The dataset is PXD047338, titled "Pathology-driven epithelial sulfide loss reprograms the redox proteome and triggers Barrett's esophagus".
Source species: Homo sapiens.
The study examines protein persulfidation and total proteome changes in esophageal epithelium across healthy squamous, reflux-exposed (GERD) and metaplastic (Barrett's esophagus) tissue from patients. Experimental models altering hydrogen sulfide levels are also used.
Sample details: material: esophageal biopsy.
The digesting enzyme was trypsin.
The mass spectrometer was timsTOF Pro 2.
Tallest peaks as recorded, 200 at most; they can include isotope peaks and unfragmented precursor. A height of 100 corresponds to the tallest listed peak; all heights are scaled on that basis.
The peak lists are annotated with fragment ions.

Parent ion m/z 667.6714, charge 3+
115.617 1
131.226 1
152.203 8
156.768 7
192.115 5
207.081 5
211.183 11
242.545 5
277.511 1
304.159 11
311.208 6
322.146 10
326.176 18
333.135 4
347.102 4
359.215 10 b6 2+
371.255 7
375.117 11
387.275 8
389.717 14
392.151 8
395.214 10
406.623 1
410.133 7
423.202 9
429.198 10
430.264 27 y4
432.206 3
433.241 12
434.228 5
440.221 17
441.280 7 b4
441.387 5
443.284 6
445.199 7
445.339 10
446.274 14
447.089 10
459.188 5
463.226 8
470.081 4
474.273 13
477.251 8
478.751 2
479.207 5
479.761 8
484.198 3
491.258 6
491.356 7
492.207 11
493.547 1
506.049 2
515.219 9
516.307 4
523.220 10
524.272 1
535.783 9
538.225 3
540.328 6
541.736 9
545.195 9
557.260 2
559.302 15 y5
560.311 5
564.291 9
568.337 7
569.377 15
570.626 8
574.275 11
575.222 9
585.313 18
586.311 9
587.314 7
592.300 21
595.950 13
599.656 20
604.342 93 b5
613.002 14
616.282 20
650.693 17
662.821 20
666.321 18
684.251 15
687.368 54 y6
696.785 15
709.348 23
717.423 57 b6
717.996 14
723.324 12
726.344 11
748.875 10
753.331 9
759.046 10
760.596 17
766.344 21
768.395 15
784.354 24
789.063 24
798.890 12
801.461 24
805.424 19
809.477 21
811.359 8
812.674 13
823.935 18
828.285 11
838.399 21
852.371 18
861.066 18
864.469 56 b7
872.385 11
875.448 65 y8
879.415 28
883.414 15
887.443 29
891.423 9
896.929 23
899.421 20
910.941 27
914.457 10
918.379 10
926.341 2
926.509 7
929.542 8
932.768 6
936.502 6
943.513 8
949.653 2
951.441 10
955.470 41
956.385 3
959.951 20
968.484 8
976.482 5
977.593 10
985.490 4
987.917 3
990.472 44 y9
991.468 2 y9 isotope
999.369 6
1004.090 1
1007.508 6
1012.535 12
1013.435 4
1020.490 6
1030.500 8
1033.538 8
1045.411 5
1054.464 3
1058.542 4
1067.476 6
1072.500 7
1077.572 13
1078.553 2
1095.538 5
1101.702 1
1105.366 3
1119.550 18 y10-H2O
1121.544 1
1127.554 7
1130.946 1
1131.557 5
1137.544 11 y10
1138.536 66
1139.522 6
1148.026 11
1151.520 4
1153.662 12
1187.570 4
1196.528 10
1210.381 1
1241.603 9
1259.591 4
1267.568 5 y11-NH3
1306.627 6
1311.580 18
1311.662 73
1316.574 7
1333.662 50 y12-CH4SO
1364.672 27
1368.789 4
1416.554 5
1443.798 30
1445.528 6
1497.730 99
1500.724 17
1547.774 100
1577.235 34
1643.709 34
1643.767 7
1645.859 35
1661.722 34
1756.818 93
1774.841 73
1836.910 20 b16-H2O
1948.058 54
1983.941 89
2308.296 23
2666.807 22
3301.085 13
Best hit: KQALYLM[Oxidation]FDTSQESPVK
Match probability: 99%
Modified residues: oxidation on M7
Chemical formula: C89H141N21O29S
Error: -0.1 ppm
Bonds covered: 9 of 16
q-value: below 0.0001
Taxon: Homo sapiens
Observed mass: 1999.992 Da
Order not shown by the fragments: K1-L4, T10-S11, S14-K17